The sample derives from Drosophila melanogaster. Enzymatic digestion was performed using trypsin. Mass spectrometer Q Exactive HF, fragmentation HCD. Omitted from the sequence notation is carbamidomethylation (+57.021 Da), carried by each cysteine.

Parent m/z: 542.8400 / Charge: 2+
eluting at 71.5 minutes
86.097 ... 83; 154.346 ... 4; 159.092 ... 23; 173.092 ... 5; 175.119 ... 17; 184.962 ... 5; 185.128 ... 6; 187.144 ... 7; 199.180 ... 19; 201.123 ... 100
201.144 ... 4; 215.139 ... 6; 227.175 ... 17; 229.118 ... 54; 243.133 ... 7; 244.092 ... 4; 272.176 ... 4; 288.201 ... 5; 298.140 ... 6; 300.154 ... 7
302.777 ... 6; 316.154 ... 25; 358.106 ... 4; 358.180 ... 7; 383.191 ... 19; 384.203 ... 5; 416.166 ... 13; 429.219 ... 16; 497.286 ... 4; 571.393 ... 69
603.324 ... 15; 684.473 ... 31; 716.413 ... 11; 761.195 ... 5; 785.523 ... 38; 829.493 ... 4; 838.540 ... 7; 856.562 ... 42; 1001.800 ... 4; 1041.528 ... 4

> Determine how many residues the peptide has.
It has 10 residues.

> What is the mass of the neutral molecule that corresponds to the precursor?
From (m/z − 1.00728) × 2 we get 1083.665 Da.

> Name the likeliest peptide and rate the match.
DLATIGLLLR
Match probability: 99%

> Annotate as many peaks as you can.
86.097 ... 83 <imm. L/I>; 154.346 ... 4 <?>; 159.092 ... 23 <?>; 173.092 ... 5 <int(AT)>; 175.119 ... 17 <y1>; 184.962 ... 5 <?>; 185.128 ... 6 <int(LA)>; 187.144 ... 7 <int(TI-CO)>; 199.180 ... 19 <int(LL-CO)>; 201.123 ... 100 <a2>
201.144 ... 4 <?>; 215.139 ... 6 <int(TI)>; 227.175 ... 17 <int(LL)>; 229.118 ... 54 <b2>; 243.133 ... 7 <?>; 244.092 ... 4 <?>; 272.176 ... 4 <?>; 288.201 ... 5 <y2>; 298.140 ... 6 <?>; 300.154 ... 7 <b3>
302.777 ... 6 <?>; 316.154 ... 25 <?>; 358.106 ... 4 <?>; 358.180 ... 7 <?>; 383.191 ... 19 <b4-H2O>; 384.203 ... 5 <?>; 416.166 ... 13 <?>; 429.219 ... 16 <?>; 497.286 ... 4 <?>; 571.393 ... 69 <y5>
603.324 ... 15 <?>; 684.473 ... 31 <y6>; 716.413 ... 11 <?>; 761.195 ... 5 <?>; 785.523 ... 38 <y7>; 829.493 ... 4 <?>; 838.540 ... 7 <?>; 856.562 ... 42 <y8>; 1001.800 ... 4 <?>; 1041.528 ... 4 <?>

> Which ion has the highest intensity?
That peak, m/z 201.123, is a2: the first 2 residues (DL), charge 1+, minus CO.

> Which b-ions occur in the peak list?
b2 and b3.

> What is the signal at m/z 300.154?
What appears at m/z 300.154 is b3, namely the first 3 residues (DLA), charge 1+.

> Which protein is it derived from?
Titin (sls, Q9I7U4), residues 7463 to 7472.